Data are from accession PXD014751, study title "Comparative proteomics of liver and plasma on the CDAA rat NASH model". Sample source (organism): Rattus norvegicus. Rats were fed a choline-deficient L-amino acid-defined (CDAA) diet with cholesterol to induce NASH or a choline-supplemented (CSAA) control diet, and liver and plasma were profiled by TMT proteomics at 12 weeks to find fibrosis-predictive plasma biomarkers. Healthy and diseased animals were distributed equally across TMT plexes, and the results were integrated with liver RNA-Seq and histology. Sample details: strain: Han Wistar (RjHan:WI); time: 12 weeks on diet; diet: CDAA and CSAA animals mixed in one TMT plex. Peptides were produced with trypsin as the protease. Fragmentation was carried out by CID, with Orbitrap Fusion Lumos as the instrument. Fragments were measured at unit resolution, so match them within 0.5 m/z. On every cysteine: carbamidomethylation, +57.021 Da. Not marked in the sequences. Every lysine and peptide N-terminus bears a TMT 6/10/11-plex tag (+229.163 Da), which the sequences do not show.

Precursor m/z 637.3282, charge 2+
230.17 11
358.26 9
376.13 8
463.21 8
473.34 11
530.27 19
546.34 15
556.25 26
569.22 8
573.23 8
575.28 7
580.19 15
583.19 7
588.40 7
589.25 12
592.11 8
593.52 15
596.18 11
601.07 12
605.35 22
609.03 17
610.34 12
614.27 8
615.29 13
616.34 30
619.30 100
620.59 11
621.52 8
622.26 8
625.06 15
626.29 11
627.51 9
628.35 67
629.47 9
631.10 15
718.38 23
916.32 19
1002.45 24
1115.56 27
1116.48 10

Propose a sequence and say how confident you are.
1. QACEGNLPR	probable

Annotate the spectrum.
precursor-H2O^2 628.35 | y5 556.25 | b7 1002.45 | b4 718.38 | y8 916.32 | b3 589.25 | b1 358.26

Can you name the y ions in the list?
y5 and y8.

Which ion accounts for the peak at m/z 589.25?
m/z 589.25 corresponds to b3, i.e. the first 3 residues (QAC), charge 1+.

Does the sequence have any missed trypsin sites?
No.

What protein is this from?
Anaphase-promoting complex subunit 1 (Anapc1, A6HQ36), residues 986 to 994.